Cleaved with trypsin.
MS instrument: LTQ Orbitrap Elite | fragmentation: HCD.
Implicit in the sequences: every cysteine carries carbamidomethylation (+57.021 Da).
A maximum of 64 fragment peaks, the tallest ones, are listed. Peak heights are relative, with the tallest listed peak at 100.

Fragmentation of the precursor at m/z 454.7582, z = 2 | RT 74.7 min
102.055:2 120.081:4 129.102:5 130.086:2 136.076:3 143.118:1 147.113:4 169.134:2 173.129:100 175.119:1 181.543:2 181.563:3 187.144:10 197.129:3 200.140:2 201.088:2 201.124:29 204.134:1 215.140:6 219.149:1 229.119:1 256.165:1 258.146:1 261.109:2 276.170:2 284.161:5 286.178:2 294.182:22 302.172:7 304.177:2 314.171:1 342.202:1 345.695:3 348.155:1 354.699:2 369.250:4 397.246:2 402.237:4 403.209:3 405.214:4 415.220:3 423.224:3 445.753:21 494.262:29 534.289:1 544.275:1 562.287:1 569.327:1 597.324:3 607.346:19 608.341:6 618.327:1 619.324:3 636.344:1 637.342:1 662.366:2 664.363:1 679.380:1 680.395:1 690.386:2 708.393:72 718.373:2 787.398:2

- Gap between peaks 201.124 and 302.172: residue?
  The difference is 101.048, which corresponds to threonine (T), residue mass 101.048.

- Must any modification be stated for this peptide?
  No, there is none to report.

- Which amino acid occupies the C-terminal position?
  Lysine, K.

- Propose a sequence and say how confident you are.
  SLTIAEFK (prob. 99%)

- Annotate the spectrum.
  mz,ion
102.055,E immonium
120.081,F immonium
129.102,y1-H2O
130.086,y1-NH3
147.113,y1
173.129,a2
187.144,internal LT-CO
197.129,internal LT-H2O
201.088,internal AE
201.124,b2
215.140,internal LT
276.170,y2-H2O
284.161,b3-H2O
286.178,internal TIA
294.182,y2
302.172,b3
304.177,y5(2+)
314.171,internal IAE
345.695,y6-H2O(2+)
348.155,internal AEF
354.699,y6(2+)
397.246,b4-H2O
402.237,y7-H2O(2+)
405.214,y3-H2O
415.220,internal TIAE
423.224,y3
445.753,prec-H2O(2+)
494.262,y4
597.324,b6-H2O
607.346,y5
690.386,y6-H2O
708.393,y6

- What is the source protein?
  Tubulin-folding cofactor B (Tbcb, Q9D1E6), residues 31 to 38.

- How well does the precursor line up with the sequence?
  Since the calculated m/z is 454.7580, the error works out to +0.4 ppm.

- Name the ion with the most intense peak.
  That's a2 at m/z 173.129, in other words the first 2 residues (SL), charge 1+, minus CO.

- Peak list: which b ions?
  b2 and b3.